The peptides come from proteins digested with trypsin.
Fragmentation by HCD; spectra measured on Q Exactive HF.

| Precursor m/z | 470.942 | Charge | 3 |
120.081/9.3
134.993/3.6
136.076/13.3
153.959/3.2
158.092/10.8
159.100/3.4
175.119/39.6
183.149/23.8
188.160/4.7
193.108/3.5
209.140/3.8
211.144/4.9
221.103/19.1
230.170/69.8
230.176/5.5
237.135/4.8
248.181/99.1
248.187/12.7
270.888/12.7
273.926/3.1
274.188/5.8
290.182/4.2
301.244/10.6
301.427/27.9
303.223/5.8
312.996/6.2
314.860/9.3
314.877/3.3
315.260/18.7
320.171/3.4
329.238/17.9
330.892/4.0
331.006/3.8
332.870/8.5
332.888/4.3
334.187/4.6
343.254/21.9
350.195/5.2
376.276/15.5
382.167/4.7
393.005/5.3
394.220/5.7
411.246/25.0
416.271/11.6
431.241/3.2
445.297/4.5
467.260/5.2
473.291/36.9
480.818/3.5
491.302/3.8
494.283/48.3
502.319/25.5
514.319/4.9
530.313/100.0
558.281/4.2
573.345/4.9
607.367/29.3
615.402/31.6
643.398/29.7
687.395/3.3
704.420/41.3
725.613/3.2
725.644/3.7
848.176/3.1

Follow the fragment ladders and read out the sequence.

The precursor ion (m/z 470.942, charge 3+) has a neutral mass of 1409.804 Da.

y ladder (C-terminus first), start = water + proton (19.018):
y1 175.119: +156.101 = R
y2 274.188: +99.069 = V
y3 411.246: +137.058 = H
y4 558.281: +147.035 = M(+15.99)
Last y ion to whole peptide (MH+): 852.53 = a stretch of undetermined residues

Series: b; read from: N-terminus; start: a proton (1.007):
b1 329.238: +328.231 = V with the terminal +229.16
b2 416.271: +87.033 = S
b3 473.291: +57.020 = G
b4 530.313: +57.022 = G
b5 643.398: +113.085 = L/I

Given the precursor mass, the b ion at 643.398 and the y ion at 558.281 break bonds that are 210.14 apart: possibly L/I + P (order not shown)

Sequence with mass gaps: (tmt)-VSGGL[210.14]M(ox)HVR. Mass does not tell L from I, so L stands for either.

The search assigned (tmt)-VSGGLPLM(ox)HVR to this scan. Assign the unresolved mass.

PL accounts for the 210.14 gap (calc. 210.137).
Total: 1409.802 Da calculated, 1409.804 Da from the precursor.

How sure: near certain
Matched peaks: 530.31 = b4, 230.17 = tag ion, 494.28 = y4-CH4SO, 704.42 = y6-CH4SO, 175.12 = y1, 473.29 = b3, 615.40 = a5, 643.40 = b5, 607.37 = y5-CH4SO, 502.32 = a4, 411.25 = y3, 329.24 = b1, 416.27 = b2, 158.09 = y1-NH3, 301.24 = a1, 274.19 = y2, 394.22 = y3-NH3, 445.30 = a3, 558.28 = y4